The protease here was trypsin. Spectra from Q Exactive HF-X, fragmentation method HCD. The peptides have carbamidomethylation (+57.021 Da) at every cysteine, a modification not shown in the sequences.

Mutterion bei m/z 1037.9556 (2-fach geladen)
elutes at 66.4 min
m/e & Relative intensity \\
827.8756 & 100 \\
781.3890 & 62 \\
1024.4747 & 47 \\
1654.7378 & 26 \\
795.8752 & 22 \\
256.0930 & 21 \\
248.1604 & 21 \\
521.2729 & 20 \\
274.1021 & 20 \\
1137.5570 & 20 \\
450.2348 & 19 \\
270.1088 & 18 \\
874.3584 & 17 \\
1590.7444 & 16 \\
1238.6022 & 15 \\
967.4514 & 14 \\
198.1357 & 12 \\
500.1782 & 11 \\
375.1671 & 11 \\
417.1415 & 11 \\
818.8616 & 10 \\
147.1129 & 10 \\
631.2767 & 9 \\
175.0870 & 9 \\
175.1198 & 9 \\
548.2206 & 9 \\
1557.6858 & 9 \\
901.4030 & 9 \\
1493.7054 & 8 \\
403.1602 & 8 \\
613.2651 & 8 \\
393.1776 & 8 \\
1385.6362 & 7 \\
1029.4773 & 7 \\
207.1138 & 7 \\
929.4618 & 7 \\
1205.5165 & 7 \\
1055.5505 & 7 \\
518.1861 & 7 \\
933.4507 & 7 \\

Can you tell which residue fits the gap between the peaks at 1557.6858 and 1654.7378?
The two peaks differ by 97.0520; this matches proline (P), residue mass 97.0528.

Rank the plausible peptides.
1. EGSFPGDM[+15.9949]TLGGEPYAW[+15.9949]TK: 90%

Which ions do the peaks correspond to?
y15^2 827.8756; y6 781.3890; y9 1024.4747; y15 1654.7378; y15-CH4SO^2 795.8752; b3-H2O 256.0930; y2 248.1604; y4 521.2729; b3 274.1021; y10 1137.5570; y3 450.2348; int. PGD 270.1088; b9-CH4SO 874.3584; y15-CH4SO 1590.7444; y11 1238.6022; y8 967.4514; int. AW[+15.9949]T 375.1671; int. PGDM[+15.9949] 417.1415; y15-H2O^2 818.8616; y1 147.1129; int. PGDM[+15.9949]TL 631.2767; y14 1557.6858; y16^2 901.4030; b4-H2O 403.1602; y12 1385.6362

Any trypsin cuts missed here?
Zero missed sites.